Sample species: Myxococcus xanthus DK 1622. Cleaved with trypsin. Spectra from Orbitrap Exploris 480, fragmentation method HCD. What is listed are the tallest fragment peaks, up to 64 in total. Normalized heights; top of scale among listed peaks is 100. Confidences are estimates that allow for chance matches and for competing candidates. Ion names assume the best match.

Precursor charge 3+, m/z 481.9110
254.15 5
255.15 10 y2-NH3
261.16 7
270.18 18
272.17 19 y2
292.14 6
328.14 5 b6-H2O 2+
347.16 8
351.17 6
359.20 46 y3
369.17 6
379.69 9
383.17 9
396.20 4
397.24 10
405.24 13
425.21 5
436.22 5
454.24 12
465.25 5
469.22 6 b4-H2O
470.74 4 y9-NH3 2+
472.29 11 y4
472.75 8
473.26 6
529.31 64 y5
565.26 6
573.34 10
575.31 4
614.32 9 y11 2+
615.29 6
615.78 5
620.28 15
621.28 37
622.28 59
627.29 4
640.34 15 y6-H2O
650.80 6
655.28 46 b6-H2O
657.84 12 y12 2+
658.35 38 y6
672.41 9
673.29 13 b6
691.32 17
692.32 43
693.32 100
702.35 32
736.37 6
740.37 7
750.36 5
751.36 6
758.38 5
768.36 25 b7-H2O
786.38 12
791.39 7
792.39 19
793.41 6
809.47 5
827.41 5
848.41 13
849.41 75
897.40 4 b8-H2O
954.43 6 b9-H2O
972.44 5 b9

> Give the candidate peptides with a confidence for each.
1) ESNREGLEGISPR (confidence 99%)
Probable co-eluting peptide: LGVAGEQMR [z=2] - 270.18: b3; 620.28: y5; 691.32: y6; 786.38: b8